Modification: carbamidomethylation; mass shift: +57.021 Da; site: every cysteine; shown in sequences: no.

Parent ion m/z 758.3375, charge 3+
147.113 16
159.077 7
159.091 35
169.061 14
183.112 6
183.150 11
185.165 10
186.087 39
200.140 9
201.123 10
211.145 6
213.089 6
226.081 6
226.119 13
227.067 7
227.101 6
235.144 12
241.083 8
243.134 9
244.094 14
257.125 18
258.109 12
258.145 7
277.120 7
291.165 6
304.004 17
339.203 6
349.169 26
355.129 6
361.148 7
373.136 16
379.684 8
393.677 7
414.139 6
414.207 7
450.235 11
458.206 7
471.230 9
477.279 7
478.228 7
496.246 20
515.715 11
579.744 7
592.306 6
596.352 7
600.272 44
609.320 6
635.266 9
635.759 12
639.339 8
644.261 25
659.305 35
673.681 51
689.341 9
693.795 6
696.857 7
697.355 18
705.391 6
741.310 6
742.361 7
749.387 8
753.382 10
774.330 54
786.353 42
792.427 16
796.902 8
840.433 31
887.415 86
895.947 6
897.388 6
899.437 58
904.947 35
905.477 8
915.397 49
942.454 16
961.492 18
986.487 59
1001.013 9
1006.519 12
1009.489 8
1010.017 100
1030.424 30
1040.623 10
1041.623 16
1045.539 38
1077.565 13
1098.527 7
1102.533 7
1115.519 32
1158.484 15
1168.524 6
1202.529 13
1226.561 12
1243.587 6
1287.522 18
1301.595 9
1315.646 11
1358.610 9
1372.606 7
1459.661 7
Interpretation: GRAEGEWEDQEVLDYFSDK (very strong)
Chemical formula: C99H141N25O37
Calculated monoisotopic mass: 2271.9920 Da
Precursor mass error: -0.6 ppm
Intensity explained: 45%
Bond coverage: 14 of 18
Assigned peaks: y1 147.113; y3 349.169; y4 496.246; y5 659.305; y6 774.330; y7 887.415; y8 986.487; y9 1115.519; y10 1243.587; y11 1358.610; b4 414.207; b5 471.230; b6 600.272; b7 786.353; b7 2+ 393.677; b8 915.397; b8 2+ 458.206; b9 1030.424; b9 2+ 515.715; b10 1158.484; b10 2+ 579.744; b11 1287.522; b11 2+ 644.261; b12 2+ 693.795; y4-H2O 478.228; y10-NH3 1226.561; b8-H2O 897.388; b11-H2O 2+ 635.266; b11-NH3 2+ 635.759; int(DQ) 244.094; int(QE) 258.109; int(EDQ) 373.136; imm W 159.091
Probably co-isolated: GQAPLESSLDSLGDISLDSSRK, charge 3, m/z 759.05; its peaks: b2 186.087; b3 257.125; y4 477.279; y5 592.306; y6 705.391; y7 792.427

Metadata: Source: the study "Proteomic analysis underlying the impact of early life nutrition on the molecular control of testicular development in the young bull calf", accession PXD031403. The sample analysed here came from Bos taurus. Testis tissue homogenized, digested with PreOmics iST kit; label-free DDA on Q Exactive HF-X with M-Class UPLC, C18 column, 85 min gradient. Experimental condition: material: testes parenchyma. Protein cleavage by trypsin. Dissociation method: HCD.